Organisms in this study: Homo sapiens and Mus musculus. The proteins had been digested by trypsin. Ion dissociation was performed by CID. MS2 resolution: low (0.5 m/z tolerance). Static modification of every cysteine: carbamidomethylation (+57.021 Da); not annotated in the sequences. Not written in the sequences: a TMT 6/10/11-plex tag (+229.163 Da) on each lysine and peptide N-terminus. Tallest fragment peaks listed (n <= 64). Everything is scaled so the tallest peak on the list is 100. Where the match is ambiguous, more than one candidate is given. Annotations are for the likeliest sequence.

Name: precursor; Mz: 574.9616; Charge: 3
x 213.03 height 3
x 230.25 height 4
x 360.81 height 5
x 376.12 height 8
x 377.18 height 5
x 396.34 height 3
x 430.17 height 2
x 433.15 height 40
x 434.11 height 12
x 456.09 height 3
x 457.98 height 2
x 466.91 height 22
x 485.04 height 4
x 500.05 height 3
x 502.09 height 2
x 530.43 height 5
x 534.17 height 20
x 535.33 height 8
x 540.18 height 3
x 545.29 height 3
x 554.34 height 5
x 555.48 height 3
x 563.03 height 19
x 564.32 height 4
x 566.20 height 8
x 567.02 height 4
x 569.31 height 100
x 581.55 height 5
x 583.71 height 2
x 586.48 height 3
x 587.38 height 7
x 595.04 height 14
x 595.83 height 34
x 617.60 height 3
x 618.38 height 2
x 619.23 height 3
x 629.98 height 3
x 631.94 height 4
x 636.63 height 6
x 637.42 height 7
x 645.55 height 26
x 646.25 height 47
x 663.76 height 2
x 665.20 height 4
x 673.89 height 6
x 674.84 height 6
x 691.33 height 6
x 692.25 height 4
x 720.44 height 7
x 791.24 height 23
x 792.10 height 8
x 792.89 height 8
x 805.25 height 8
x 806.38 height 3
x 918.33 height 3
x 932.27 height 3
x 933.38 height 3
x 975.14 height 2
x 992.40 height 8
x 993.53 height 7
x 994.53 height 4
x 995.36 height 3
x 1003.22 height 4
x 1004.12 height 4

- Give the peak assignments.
  646.25: b8++
433.15: y2
791.24: b4
466.91: y6++
534.17: y3
595.04: b7++
434.11: y2 13C
376.12: y1
792.10: b4 13C
535.33: y3 13C
720.44: y4
502.09: b6++

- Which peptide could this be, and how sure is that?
    CICQPDWTGK: 95%

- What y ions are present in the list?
  y1, y2, y3, y4 and y6.

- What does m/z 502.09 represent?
  m/z 502.09 is due to b6++, that is, the first 6 residues (CICQPD), charge 2+.